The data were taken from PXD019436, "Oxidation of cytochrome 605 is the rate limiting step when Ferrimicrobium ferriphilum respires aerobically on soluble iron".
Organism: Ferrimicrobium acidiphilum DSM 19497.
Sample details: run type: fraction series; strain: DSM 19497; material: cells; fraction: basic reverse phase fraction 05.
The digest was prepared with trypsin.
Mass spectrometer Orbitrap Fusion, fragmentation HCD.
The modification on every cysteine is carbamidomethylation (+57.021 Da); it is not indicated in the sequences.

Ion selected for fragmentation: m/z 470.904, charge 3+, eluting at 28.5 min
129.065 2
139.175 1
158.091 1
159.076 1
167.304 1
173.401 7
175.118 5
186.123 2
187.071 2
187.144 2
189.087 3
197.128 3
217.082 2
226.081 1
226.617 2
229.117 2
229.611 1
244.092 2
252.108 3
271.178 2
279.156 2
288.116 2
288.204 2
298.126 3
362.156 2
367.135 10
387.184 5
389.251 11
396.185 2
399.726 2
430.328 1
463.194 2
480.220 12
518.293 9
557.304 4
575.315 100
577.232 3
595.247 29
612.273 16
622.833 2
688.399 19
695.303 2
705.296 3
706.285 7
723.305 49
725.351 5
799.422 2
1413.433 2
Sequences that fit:
1. HNDLDQIGQ[+0.9840]TLR 0.99
Mods: deamidation on Q9; Elemental formula: C58H95N19O22; Calculated mass: 1409.6899 Da; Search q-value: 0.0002
Peak identities: y1-NH3 (158.091), internal GQ[+0.9840]-CO (159.076), y1 (175.118), y3-H2O²⁺ (186.123), internal GQ[+0.9840] (187.071), internal DL (229.117), internal DQ (244.092), b2 (252.108), y2-NH3 (271.178), y5-H2O²⁺ (279.156), y2 (288.204), b5²⁺ (298.126), b6²⁺ (362.156), b3 (367.135), y3 (389.251), y7-H2O²⁺ (399.726), b4-NH3 (463.194), b4 (480.220), y4 (518.293), y5-H2O (557.304), y5 (575.315), b5-H2O (577.232), b5 (595.247), y6 (688.399), b6-H2O (705.296), b6-NH3 (706.285), b6 (723.305)